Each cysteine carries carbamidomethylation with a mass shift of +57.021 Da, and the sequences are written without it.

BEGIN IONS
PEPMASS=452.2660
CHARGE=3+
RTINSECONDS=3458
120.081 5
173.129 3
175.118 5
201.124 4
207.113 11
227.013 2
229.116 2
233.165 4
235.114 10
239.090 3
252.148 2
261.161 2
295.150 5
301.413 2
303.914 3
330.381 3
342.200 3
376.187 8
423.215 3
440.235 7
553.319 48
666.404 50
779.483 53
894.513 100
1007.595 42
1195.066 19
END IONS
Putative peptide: ISFLDILLQHR (0.99)
Modified residues: none | Formula: C63H103N17O16 | Monoisotopic mass: 1353.7769 Da | Error: -0.5 ppm | Intensity explained: 85% | Backbone bonds with an ion: 8 of 10 | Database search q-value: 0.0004 | From protein: WW domain-containing protein (PPAR00522_LOCUS7118, A0A7S0UVU5) | Protein positions: 85-95
Assignments: 120.081 is Imm-F, 173.129 is a2, 175.118 is y1, 201.124 is b2, 229.116 is int LD, 233.165 is int FL-CO, 261.161 is int FL, 295.150 is y2-NH3, 342.200 is int LDI, 376.187 is int FLD, 440.235 is y3, 553.319 is y4, 666.404 is y5, 779.483 is y6, 894.513 is y7, 1007.595 is y8

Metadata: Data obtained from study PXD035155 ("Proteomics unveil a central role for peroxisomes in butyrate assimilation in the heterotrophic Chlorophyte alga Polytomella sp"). The sample was obtained from Polytomella sp. SAG 198.80. Experimental condition: strain: SAG 198.80; material: cells; medium: HAP medium with acetate (1 gC/L); time: exponential growth phase. Protease: trypsin. Mass spectrometer used: Q Exactive HF.